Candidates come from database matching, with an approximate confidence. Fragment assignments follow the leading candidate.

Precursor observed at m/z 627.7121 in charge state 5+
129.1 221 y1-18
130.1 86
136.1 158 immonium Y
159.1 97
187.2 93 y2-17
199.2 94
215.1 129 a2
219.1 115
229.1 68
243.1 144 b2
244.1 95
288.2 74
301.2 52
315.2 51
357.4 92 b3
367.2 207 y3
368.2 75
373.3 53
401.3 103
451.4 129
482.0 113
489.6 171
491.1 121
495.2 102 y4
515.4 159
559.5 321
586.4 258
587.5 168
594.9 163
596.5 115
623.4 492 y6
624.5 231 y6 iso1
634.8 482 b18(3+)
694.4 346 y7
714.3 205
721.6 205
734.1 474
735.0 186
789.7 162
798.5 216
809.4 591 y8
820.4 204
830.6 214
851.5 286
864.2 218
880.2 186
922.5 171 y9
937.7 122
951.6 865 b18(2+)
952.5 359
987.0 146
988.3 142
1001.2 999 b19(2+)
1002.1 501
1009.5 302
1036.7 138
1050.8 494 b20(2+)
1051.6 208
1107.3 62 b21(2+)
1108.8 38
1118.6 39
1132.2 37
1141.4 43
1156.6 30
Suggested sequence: LENAGGDLKDGHHHYEGAVVILDAGAQYGK
ID confidence: strong
Backbone bonds with an ion: 11 of 29 | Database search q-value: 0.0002 | Protein's organism: Homo sapiens

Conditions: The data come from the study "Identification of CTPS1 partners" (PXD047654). Source species: Homo sapiens. The study asks which proteins associate with the CTP synthetase CTPS1. GFP-tagged CTPS1 or GFP alone was stably expressed in CTPS1-knockout HEK293T cells and pulled down with anti-GFP beads for interactor identification by LC-MS/MS, with four independent samples per bait. Conditions of this sample: strain: HEK293T; material: cells; extract: GFP-Trap immunoprecipitate, on-bead tryptic digest. The proteins were cleaved with trypsin. Fragment spectra were generated by HCD and measured on Orbitrap Fusion. MS2 resolution: low (0.5 m/z tolerance).